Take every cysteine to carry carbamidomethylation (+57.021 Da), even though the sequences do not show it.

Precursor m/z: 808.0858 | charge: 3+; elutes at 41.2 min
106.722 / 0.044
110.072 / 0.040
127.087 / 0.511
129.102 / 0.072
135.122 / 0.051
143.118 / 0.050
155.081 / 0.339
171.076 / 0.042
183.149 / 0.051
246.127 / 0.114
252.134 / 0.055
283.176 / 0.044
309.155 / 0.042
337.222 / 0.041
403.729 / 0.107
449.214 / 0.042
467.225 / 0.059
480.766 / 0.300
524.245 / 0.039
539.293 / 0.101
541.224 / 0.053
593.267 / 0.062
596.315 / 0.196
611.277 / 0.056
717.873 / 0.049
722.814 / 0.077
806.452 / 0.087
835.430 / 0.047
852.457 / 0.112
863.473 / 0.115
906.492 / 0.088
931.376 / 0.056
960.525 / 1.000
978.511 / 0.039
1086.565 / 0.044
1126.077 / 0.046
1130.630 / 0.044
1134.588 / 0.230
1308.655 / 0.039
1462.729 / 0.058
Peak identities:
* 539.293 = y5
* 596.315 = y6
* 806.452 = y8
* 403.729 = y8++
* 863.473 = y9
* 960.525 = y10
* 480.766 = y10++
* 1130.630 = y12
* 906.492 = y19++
* 978.511 = y21++
* 1134.588 = y25++
* 155.081 = b2
* 252.134 = b3
* 309.155 = b4
* 467.225 = b6
* 524.245 = b7
* 611.277 = b8
* 1462.729 = b17
* 1126.077 = y25-NH3++
* 449.214 = b6-H2O
* 593.267 = b8-H2O
* 127.087 = a2
* 171.076 = internal P(ox)G
* 283.176 = internal PGK
Sequence: GPPGSAGSPGKDGLNGLPGPIGPP(ox)GPR (very low, 35%)

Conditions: Sample source (organism): Mus musculus. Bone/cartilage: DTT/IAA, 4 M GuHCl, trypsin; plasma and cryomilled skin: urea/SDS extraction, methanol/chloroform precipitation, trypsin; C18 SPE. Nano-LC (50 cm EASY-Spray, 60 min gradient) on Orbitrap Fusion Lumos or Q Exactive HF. The sample: treatment: pulsed SILAC heavy lysine diet. Proteins were cut into peptides with trypsin. The peptide ions were fragmented by HCD.